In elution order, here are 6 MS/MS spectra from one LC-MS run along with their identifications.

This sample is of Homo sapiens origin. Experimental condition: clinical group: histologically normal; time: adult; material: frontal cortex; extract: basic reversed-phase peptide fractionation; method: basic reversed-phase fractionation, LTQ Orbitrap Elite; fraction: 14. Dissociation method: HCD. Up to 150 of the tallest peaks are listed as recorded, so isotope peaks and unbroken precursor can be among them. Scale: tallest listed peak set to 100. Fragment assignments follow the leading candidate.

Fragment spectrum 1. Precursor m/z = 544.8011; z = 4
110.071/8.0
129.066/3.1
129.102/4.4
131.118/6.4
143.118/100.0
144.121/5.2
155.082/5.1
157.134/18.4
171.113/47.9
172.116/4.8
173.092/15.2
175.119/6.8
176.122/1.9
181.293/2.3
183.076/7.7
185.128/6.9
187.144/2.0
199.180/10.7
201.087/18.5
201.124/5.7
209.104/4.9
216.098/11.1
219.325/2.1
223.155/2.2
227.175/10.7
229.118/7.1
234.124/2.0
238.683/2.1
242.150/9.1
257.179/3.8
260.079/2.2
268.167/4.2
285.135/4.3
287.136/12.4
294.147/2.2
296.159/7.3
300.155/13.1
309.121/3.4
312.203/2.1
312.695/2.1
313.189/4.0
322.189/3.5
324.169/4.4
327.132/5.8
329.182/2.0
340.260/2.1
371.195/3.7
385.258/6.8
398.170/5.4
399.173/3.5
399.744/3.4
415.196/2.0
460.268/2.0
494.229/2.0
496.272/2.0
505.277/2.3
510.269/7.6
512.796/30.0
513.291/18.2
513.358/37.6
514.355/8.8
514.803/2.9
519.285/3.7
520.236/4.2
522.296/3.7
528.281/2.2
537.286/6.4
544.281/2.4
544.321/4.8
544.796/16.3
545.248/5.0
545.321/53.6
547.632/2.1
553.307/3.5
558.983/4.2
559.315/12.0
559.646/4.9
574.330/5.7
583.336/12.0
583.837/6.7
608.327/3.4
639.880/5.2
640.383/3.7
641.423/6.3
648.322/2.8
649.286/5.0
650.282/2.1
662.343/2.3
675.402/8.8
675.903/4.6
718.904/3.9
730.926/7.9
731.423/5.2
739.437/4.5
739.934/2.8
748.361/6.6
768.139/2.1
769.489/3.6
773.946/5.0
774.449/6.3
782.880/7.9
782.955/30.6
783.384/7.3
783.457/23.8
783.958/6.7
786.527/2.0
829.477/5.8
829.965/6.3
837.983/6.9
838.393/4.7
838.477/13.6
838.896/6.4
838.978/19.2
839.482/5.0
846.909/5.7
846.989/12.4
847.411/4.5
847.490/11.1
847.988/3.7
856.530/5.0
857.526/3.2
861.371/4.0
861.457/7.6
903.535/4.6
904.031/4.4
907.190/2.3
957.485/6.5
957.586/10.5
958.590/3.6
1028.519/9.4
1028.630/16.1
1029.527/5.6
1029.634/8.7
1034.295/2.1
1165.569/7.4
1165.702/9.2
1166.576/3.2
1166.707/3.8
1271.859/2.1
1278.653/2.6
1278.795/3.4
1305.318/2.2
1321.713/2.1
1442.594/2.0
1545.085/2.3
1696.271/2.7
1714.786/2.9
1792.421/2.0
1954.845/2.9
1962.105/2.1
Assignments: 513.358 [y4], 257.179 [y4++], 641.423 [y5 +Q], 769.489 [y6 +Q], 514.803 [y9++ +ATS], 583.336 [y10++ +H], 639.880 [y11++ +L], 675.402 [y12++ +A], 739.437 [y13++ +Q], 782.955 [y14++ +S], 522.296 [y14+++], 171.113 [b2 +AV], 300.155 [b3 +E], 371.195 [b4 +A], 129.102 [y1-H2O], 312.695 [y5-NH3++], 838.477 [y7-H2O], 574.330 [y10-H2O++], 773.946 [y14-H2O++], 143.118 [a2], 313.189 [int. ALQ], 322.189 [int. ALH], 415.196 [int. QSQA], 110.071 [immonium H], 144.121 [a2 isotope], 172.116 [b2 isotope], 583.837 [y10++ isotope], 640.383 [y11++ isotope], 675.903 [y12++ isotope], 739.934 [y13++ isotope], 774.449 [y14-H2O++ isotope], 783.457 [y14++ isotope], 783.958 [y14++ 2nd isotope], 839.482 [y7-H2O isotope]
Proposed peptide: AVEALQSQALHATSQQPLRK 0.90
Taxon: Homo sapiens

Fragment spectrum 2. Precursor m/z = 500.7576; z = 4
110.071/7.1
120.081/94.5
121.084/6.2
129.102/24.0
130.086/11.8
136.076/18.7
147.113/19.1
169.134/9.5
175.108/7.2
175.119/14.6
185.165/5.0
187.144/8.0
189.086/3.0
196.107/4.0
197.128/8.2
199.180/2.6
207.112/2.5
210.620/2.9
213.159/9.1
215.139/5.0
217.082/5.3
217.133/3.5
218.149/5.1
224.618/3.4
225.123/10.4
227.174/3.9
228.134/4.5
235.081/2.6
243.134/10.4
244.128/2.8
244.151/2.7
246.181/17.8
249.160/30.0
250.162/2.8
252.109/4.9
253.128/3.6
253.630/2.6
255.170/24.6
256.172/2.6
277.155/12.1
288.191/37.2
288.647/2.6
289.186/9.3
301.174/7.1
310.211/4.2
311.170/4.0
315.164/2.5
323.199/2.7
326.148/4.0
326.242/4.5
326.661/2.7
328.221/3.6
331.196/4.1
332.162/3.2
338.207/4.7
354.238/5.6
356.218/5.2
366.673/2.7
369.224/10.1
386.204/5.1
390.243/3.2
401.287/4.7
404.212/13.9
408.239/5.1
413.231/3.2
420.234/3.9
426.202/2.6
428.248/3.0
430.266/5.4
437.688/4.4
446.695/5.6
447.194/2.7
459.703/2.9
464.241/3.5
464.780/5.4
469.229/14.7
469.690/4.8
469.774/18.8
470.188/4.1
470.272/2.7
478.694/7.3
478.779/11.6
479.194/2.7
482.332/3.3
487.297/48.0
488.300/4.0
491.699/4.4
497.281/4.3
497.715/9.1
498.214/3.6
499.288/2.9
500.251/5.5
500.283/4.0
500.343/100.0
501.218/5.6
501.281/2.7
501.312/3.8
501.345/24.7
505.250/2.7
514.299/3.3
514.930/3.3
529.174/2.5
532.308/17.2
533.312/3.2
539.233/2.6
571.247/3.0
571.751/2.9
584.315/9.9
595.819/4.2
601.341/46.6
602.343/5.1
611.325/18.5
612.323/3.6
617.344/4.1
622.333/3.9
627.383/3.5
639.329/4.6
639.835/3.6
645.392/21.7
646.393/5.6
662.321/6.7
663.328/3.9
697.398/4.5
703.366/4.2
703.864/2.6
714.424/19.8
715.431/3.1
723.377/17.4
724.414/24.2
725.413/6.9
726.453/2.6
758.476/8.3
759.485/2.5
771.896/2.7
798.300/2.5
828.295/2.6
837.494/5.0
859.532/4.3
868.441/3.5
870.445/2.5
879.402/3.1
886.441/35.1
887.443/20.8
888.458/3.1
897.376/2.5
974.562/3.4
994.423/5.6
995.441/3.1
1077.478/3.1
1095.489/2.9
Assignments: 147.113 [y1 +K], 218.149 [y2 +A], 289.186 [y3 +A], 404.212 [y4 +D], 532.308 [y5 +K], 645.392 [y6 +L], 323.199 [y6++], 758.476 [y7 +L], 859.532 [y8 +T], 430.266 [y8++], 974.562 [y9 +D], 595.819 [y11++ +SE], 639.329 [y12++ +S], 703.366 [y14++ +GA], 771.896 [y15++ +H], 514.930 [y15+++], 326.661 [b6++], 571.247 [b11++], 129.102 [y1-H2O], 130.086 [y1-NH3], 386.204 [y4-H2O], 514.299 [y5-H2O], 627.383 [y6-H2O], 478.779 [y9-H2O++], 879.402 [b9-H2O], 217.133 [a2], 310.211 [int. TLL-H2O], 311.170 [int. PVN], 315.164 [int. KDA], 328.221 [int. TLL], 428.248 [int. LKDA], 505.250 [int. PVNHG], 110.071 [immonium H], 120.081 [immonium F], 121.084 [immonium F isotope], 533.312 [y5 isotope], 571.751 [b11++ isotope], 639.835 [y12++ isotope], 646.393 [y6 isotope], 703.864 [y14++ isotope], 759.485 [y7 isotope]
Proposed peptide: FPVNHGASSEDTLLKDAAK 0.99
Taxon: Homo sapiens

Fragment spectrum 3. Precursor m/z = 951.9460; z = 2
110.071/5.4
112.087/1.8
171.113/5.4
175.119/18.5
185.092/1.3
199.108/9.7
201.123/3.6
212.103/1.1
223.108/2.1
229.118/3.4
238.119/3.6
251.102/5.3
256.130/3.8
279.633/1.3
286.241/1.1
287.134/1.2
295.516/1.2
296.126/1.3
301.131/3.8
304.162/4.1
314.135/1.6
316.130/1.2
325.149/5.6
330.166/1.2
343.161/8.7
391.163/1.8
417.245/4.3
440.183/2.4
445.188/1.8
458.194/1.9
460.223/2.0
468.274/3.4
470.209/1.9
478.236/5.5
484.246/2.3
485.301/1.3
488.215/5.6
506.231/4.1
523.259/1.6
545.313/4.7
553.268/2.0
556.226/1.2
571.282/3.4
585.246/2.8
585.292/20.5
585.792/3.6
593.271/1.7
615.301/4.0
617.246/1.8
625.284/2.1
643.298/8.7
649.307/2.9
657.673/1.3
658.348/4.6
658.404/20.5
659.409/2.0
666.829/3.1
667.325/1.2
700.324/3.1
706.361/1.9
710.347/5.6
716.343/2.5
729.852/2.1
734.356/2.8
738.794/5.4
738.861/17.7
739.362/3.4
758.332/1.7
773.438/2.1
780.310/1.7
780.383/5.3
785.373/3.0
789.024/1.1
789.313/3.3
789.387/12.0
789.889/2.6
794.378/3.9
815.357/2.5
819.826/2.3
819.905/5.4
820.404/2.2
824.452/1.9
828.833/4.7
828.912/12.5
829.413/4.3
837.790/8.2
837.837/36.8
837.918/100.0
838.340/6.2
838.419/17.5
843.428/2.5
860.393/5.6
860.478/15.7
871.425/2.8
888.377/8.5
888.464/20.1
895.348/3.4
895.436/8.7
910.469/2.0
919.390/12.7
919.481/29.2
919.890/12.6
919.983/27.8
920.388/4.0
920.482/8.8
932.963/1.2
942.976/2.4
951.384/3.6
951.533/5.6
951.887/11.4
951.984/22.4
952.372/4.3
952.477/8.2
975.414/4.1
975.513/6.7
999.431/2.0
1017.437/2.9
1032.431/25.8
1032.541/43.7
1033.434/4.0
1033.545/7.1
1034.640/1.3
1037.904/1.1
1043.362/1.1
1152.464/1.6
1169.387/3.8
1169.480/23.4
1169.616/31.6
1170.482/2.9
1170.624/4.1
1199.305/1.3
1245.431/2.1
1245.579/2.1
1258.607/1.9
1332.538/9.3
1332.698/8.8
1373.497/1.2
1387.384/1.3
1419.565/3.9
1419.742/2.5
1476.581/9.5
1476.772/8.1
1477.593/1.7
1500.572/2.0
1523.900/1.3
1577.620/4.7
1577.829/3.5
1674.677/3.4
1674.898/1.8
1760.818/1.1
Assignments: 175.119 [y1 +R], 304.162 [y2 +E], 417.245 [y3 +L], 545.313 [y4 +Q], 658.404 [y5 +L], 585.292 [y10++], 666.829 [y11++ +Y], 710.347 [y12++ +S], 229.118 [b2 +ID], 484.246 [b5 +PTG], 571.282 [b6 +S], 287.134 [y2-NH3], 843.428 [y7-NH3], 729.852 [y13-H2O++], 553.268 [b6-H2O], 716.343 [b7-H2O], 201.123 [a2], 110.071 [immonium H], 112.087 [immonium R-NH3], 585.792 [y10++ isotope], 659.409 [y5 isotope], 667.325 [y11++ isotope]
Proposed peptide: IDPTGSYHGDSDLQLER 0.90

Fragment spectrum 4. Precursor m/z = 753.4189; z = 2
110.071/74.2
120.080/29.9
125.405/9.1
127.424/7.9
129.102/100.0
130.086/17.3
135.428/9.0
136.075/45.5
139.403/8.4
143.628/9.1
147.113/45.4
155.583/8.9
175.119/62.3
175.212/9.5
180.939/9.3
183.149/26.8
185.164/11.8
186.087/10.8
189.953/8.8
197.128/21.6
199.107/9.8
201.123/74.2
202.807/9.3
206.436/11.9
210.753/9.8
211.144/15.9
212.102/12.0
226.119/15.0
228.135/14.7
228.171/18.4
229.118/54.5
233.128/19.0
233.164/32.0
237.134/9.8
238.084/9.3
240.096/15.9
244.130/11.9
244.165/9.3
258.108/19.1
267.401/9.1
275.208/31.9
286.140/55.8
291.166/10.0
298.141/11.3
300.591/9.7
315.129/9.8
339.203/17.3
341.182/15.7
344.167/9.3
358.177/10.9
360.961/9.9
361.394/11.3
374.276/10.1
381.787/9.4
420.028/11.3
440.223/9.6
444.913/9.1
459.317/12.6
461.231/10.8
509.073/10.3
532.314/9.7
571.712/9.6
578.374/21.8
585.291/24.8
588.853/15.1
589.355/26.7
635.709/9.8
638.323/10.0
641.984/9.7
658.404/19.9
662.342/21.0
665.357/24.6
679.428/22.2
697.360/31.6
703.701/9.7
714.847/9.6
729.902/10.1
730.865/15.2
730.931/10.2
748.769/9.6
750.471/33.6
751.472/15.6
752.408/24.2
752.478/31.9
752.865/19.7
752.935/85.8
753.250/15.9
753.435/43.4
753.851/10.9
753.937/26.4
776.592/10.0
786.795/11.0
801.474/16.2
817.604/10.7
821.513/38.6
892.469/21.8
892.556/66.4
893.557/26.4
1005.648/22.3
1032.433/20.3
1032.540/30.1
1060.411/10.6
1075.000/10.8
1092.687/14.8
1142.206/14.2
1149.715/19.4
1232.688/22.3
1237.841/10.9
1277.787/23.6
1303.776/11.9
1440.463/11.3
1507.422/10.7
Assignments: 147.113 [y1 +K], 275.208 [y2 +K], 374.276 [y3 +V], 229.118 [b2 +VE], 286.140 [b3 +G], 129.102 [y1-H2O], 130.086 [y1-NH3], 201.123 [a2], 120.080 [immonium F]
Proposed peptide: VEGAGSIAAATGFVKK 0.90
Taxon: Homo sapiens

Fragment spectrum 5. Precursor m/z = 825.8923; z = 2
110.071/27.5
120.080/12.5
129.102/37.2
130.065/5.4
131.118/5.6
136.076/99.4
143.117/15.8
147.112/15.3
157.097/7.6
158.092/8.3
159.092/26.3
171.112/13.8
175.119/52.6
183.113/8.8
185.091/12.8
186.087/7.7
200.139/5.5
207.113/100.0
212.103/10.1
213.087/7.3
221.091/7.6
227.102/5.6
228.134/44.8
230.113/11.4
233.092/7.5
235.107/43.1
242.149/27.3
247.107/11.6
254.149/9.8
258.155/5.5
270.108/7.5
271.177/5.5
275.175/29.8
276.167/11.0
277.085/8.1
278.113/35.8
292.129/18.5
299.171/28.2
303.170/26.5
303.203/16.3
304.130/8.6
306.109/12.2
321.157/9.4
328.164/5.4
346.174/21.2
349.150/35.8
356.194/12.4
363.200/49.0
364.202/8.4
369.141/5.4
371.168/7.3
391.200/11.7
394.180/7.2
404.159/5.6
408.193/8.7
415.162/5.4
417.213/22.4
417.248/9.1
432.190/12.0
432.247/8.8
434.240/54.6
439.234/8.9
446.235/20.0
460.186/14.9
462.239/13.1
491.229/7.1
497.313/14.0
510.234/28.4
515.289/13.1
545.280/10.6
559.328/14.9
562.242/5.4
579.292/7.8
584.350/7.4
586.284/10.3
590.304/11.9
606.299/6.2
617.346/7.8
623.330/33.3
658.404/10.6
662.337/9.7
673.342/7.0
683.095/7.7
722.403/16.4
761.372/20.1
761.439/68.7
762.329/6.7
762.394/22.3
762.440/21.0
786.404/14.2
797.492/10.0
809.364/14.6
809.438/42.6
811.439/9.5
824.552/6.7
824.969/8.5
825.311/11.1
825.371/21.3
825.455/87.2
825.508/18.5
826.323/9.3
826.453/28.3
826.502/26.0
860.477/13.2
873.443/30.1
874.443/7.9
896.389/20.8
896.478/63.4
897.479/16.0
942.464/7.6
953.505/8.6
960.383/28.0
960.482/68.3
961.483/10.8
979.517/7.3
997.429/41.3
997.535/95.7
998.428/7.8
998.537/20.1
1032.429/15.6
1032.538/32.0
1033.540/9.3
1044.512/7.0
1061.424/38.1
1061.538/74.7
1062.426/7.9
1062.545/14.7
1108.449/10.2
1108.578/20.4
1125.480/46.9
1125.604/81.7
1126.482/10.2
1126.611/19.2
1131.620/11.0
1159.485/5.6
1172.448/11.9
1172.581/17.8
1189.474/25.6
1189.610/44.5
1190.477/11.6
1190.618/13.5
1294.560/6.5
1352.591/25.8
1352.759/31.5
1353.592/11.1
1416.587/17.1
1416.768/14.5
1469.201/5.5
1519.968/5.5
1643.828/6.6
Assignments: 175.119 [y1 +R], 276.167 [y2 +T], 363.200 [y3 +S], 510.234 [y4 +M[Oxidation]], 235.107 [b2 +AY], 292.129 [b3 +G], 349.150 [b4 +G], 462.239 [b5 +L], 158.092 [y1-NH3], 258.155 [y2-H2O], 346.174 [y3-NH3], 446.235 [y4-CH4SO], 606.299 [y5-NH3], 207.113 [a2], 321.157 [a4], 434.240 [a5], 228.134 [int. GGL], 278.113 [int. YGG], 299.171 [int. GLQ], 356.194 [int. GGLQ], 391.200 [int. YGGL], 136.076 [immonium Y], 364.202 [y3 isotope]
Proposed peptide: AYGGLQTSSYLM[Oxidation]STR 0.99
Taxon: Homo sapiens

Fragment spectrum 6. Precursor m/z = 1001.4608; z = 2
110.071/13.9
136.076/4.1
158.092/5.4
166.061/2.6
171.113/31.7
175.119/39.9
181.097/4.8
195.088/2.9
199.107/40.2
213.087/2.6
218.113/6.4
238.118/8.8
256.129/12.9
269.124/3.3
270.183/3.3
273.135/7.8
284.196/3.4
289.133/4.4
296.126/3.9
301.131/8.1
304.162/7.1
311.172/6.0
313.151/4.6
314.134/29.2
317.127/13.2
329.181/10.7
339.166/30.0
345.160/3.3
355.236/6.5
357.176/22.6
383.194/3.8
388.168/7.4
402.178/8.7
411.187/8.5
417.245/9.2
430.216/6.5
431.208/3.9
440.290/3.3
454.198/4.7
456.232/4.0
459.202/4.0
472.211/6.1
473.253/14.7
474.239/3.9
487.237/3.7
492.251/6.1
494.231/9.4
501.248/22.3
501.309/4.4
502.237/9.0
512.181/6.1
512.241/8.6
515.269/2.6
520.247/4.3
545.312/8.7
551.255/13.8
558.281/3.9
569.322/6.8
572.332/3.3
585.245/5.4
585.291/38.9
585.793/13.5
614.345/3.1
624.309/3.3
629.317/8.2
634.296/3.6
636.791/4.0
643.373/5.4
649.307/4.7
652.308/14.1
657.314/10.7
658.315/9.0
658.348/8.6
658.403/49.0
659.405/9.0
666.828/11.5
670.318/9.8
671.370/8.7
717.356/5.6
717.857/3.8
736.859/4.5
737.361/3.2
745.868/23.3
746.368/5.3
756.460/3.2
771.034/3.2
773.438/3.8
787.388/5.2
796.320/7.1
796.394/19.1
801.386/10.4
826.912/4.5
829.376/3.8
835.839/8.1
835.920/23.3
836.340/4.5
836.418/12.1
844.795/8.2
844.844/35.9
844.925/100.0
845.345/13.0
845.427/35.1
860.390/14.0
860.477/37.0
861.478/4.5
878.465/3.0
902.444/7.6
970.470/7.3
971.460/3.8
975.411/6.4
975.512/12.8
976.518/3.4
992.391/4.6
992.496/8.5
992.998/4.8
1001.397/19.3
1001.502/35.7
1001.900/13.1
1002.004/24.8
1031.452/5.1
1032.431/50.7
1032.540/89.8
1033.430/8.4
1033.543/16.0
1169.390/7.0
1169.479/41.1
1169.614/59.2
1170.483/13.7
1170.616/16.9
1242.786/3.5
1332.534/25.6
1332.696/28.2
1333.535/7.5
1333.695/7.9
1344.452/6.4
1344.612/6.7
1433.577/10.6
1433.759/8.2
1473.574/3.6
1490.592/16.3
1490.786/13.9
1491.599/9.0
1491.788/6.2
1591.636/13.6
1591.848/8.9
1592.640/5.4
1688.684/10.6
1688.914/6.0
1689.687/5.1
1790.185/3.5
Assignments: 175.119 [y1 +R], 304.162 [y2 +E], 417.245 [y3 +L], 545.312 [y4 +Q], 585.291 [y10++], 670.318 [b7], 158.092 [y1-NH3], 829.376 [y15-NH3++], 110.071 [immonium H], 136.076 [immonium Y], 585.793 [y10++ isotope]
Proposed peptide: [Acetyl]-GIDPTGSYHGDSDLQLER 0.90